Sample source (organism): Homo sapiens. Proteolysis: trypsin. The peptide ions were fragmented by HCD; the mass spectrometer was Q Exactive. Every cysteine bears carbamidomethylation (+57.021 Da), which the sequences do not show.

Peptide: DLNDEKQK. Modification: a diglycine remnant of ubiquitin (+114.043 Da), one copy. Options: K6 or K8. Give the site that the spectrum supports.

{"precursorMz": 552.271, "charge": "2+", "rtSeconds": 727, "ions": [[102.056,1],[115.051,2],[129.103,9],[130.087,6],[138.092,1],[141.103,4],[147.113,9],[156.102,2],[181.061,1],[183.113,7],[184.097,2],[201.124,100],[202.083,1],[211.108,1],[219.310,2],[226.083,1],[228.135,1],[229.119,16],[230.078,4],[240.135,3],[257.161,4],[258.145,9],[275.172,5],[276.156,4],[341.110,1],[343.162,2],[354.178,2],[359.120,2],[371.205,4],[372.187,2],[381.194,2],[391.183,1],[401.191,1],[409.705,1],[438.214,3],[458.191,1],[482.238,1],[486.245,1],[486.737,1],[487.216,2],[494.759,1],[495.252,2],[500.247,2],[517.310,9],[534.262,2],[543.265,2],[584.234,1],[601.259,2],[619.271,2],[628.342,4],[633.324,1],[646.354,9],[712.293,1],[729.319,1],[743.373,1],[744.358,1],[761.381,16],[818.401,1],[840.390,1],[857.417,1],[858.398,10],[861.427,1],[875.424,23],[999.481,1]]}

K6 accounts for y1 at 147.113 and y2 at 275.172, which K8 cannot do. K6 is the site: DLNDEK[+114.0429]QK.

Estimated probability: 0.99
Assigned peaks: 201.12 = a2 | 875.42 = y6 | 229.12 = b2 | 761.38 = y5 | 858.40 = y6-NH3 | 258.15 = y2-NH3 | 646.35 = y4 | 517.31 = y3 | 147.11 = y1 | 129.10 = y1-H2O | 130.09 = y1-NH3 | 275.17 = y2 | 371.21 = internal-K[+114.0429]Q | 628.34 = y4-H2O | 230.08 = internal-ND | 257.16 = y2-H2O | 438.21 = y6 2+ | 372.19 = y5-H2O 2+ | 601.26 = internal-NDEK[+114.0429] | 487.22 = internal-DEK[+114.0429] | 359.12 = internal-NDE | 500.25 = internal-EK[+114.0429]Q | 543.27 = precursor-H2O 2+ | 343.16 = b3 | 381.19 = y5 2+ | 743.37 = y5-H2O | 228.14 = internal-LN | 102.06 = imm(E) | 744.36 = y5-NH3 | 486.25 = y7-NH3 2+ | 458.19 = b4 | 494.76 = y7 2+ | 202.08 = internal-ND-CO | 857.42 = y6-H2O | 482.24 = internal-EK[+114.0429]Q-H2O | 211.11 = b2-H2O | 341.11 = internal-NDE-H2O